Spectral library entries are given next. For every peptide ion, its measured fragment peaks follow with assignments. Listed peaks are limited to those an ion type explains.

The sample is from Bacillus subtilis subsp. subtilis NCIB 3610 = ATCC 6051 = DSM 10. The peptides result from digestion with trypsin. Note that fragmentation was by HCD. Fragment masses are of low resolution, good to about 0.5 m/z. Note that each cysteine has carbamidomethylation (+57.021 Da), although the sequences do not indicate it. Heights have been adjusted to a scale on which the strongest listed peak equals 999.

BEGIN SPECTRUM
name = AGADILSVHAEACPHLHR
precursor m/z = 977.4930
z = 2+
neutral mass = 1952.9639
|| M/Z || int || Annotation ||
|| 312.1 || 796 || y(2) ||
|| 315.2 || 996 || b(4) ||
|| 400.1 || 909 || a(5) ||
|| 425.2 || 361 || y(3) ||
|| 428.1 || 902 || b(5) ||
|| 541.3 || 371 || b(6) ||
|| 614.3 || 606 || y(10)²⁺ ||
|| 659.4 || 999 || y(5) ||
|| 660.3 || 495 || y(5) isotope ||
|| 709.2 || 311 || b(8)-H2O ||
|| 764.2 || 482 || y(13)²⁺ ||
|| 819.2 || 443 || y(6) ||
|| 820.8 || 461 || y(14)²⁺ ||
|| 864.4 || 448 || b(9) ||
|| 865.3 || 286 || b(9) isotope ||
|| 890.3 || 388 || y(7) ||
|| 1019.3 || 714 || y(8) ||
|| 1090.4 || 774 || y(9) ||
END SPECTRUM
Est. probability: 99%

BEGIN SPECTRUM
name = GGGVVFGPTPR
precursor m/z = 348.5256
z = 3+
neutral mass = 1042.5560
|| M/Z || int || Annotation ||
|| 255.2 || 522 || y(5)-H2O²⁺ or y(2)-NH3 ||
|| 271.1 || 781 || b(4) ||
|| 272.1 || 999 || y(2) ||
|| 355.1 || 267 || y(3)-H2O ||
|| 373.1 || 322 || y(3) ||
|| 465.2 || 838 || y(9)²⁺ ||
|| 527.2 || 330 || y(5) ||
END SPECTRUM
Est. probability: 98%